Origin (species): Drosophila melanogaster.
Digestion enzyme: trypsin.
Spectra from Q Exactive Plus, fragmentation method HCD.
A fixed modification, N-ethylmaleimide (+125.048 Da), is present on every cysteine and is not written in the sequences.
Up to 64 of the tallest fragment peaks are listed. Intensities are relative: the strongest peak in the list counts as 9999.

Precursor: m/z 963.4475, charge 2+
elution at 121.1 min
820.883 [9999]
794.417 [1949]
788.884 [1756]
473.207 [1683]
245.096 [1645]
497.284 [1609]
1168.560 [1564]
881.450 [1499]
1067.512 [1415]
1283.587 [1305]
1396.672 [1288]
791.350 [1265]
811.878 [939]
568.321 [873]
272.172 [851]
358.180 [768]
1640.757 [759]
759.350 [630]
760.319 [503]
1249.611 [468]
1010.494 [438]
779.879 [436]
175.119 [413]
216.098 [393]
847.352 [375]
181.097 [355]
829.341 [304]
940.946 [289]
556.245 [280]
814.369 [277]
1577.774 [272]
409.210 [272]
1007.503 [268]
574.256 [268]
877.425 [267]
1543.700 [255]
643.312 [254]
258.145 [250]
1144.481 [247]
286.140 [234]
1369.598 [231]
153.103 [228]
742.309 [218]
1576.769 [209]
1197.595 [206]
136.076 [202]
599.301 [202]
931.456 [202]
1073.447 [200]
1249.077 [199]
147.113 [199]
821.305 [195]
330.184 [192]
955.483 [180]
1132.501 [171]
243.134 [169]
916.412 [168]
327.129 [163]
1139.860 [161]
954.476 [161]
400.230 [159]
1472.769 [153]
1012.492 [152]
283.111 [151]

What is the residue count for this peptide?
18 amino acid residues.

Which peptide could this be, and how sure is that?
DGIPM[Oxidation]LDTGESPEAPQPR
Probability correct: 0.99
Competing matches: -

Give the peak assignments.
175.119 [y1], 245.096 [int PM[Oxidation]], 258.145 [a3], 272.172 [y2], 286.140 [b3], 358.180 [int IPM[Oxidation]], 400.230 [y3], 473.207 [int PM[Oxidation]LD], 497.284 [y4], 568.321 [y5], 574.256 [int PM[Oxidation]LDT], 643.312 [b6], 788.884 [y15-CH4SO(2+)], 794.417 [y7], 811.878 [y15-H2O(2+)], 820.883 [y15(2+)], 877.425 [y16(2+)], 881.450 [y8], 916.412 [b9], 931.456 [precursor-CH4SO(2+)], 1010.494 [y9], 1067.512 [y10], 1168.560 [y11], 1283.587 [y12], 1396.672 [y13], 1543.700 [y14], 1576.769 [y15-CH4SO], 1577.774 [y15-CH4SO+i], 1640.757 [y15]

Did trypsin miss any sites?
None present.

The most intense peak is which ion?
m/z 820.883 is due to y15(2+), that is, the last 15 residues (PMLDTGESPEAPQPR), charge 2+.

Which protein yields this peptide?
V-type proton ATPase subunit a (Vha100-1, Q9XZ10), residues 75 to 92 (shared; other genes: 1).